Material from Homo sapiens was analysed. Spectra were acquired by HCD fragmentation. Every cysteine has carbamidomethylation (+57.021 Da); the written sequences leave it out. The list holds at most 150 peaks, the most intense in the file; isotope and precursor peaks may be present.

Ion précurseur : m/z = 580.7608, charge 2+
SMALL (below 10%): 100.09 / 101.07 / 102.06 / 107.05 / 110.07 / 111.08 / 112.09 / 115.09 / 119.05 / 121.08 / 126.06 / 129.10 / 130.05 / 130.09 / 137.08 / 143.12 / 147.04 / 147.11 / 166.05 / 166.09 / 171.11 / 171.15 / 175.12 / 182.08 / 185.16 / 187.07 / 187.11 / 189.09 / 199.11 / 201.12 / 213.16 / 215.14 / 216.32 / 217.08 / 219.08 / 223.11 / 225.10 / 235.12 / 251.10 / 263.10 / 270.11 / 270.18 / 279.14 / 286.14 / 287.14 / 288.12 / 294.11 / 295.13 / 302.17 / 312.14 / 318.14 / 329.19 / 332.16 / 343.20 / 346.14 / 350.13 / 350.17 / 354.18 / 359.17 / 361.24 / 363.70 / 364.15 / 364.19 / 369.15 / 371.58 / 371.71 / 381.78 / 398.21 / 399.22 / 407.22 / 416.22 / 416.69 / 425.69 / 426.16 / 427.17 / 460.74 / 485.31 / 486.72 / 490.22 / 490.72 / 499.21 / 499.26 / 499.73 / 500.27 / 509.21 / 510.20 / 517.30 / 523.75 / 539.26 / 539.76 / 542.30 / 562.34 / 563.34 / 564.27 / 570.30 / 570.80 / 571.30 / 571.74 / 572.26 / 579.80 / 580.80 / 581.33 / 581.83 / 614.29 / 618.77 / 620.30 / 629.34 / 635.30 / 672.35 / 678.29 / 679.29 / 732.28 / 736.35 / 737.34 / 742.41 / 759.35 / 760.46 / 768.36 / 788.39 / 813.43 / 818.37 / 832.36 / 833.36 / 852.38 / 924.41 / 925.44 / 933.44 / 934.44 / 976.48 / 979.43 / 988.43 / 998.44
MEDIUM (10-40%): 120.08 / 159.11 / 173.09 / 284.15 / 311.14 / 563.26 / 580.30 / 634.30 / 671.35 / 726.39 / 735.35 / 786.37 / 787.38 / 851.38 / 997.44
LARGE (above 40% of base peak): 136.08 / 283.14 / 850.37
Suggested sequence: YFDTAM[Oxidation]SRPG
Match probability: 0.99
Modifications: oxidation on M6
Elemental formula: C50H73N13O17S
Calculated mass: 1159.4968 Da
Precursor mass error: +8.8 ppm
Intensity explained: 75%
Bond coverage: 8 of 9
Precursor neutral mass: 1159.507 Da
Residues whose order the peaks leave open: P9-G10
Ions assigned: 173.09: y2 | 329.19: y3 | 416.22: y4 | 563.26: y5 | 634.30: y6 | 735.35: y7 | 850.37: y8 | 425.69: y8(2+) | 997.44: y9 | 311.14: b2 | 426.16: b3 | 988.43: b8 | 398.21: y4-H2O | 499.26: y5-CH4SO | 570.30: y6-CH4SO | 671.35: y7-CH4SO | 359.17: y7-H2O(2+) | 786.37: y8-CH4SO | 832.36: y8-H2O | 416.69: y8-H2O(2+) | 933.44: y9-CH4SO | 979.43: y9-H2O | 490.22: y9-H2O(2+) | 509.21: b4-H2O | 283.14: a2 | 571.74: prec-H2O(2+) | 189.09: internal DT-CO | 217.08: internal DT | 219.08: internal AM[Oxidation] | 263.10: internal FD | 270.11: internal DTA-H2O | 288.12: internal DTA | 346.14: internal FDT-H2O | 364.15: internal FDT | 112.09: R-NH3 immonium | 120.08: F immonium | 136.08: Y immonium | 121.08: F immonium iso1 | 137.08: Y immonium iso1 | 284.15: a2 iso1 | 312.14: b2 iso1 | 427.17: b3 iso1 | 490.72: y9-H2O(2+) iso1 | 500.27: y5-CH4SO iso1 | 564.27: y5 iso1 | 571.30: y6-CH4SO iso1 | 635.30: y6 iso1 | 672.35: y7-CH4SO iso1 | 736.35: y7 iso1 | 787.38: y8-CH4SO iso1 | 788.39: y8-CH4SO iso2 | 833.36: y8-H2O iso1 | 851.38: y8 iso1 | 852.38: y8 iso2 | 934.44: y9-CH4SO iso1 | 998.44: y9 iso1